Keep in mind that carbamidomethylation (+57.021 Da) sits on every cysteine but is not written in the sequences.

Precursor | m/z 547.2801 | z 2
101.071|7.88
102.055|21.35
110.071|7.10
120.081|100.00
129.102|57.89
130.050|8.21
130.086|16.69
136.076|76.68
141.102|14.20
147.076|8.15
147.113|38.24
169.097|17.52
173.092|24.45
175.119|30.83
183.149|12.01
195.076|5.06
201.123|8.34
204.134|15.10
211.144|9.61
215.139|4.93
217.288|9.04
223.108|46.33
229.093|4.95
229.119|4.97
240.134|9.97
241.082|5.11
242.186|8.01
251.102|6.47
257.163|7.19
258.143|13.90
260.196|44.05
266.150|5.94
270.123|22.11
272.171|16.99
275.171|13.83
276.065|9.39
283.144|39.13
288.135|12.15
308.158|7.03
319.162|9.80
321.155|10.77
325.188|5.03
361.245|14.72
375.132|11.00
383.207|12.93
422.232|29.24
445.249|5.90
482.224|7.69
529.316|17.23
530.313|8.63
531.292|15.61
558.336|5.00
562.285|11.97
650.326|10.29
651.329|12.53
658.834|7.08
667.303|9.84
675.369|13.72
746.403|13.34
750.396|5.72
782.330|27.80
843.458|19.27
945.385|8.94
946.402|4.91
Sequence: SYPALSAEQK (0.99)
Monoisotopic mass: 1092.5451 Da | Mass error: +0.5 ppm | Precursor neutral mass: 1092.546 Da | Cleavage: one end was not made by the enzyme
Annotation: 136.076 immonium Y; 129.102 y1-H2O; 223.108 a2; 147.113 y1; 422.232 y8++; 102.055 immonium E; 843.458 y8; 130.086 y1-NH3; 258.143 y2-NH3; 275.171 y2; 675.369 y6; 746.403 y7; 562.285 y5; 101.071 immonium Q; 257.163 y2-H2O; 251.102 b2

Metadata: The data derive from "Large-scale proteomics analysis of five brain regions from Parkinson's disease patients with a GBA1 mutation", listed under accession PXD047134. Sample source (organism): Homo sapiens. Peptides were produced with trypsin as the protease. Instrument: Q Exactive HF; fragmentation: HCD.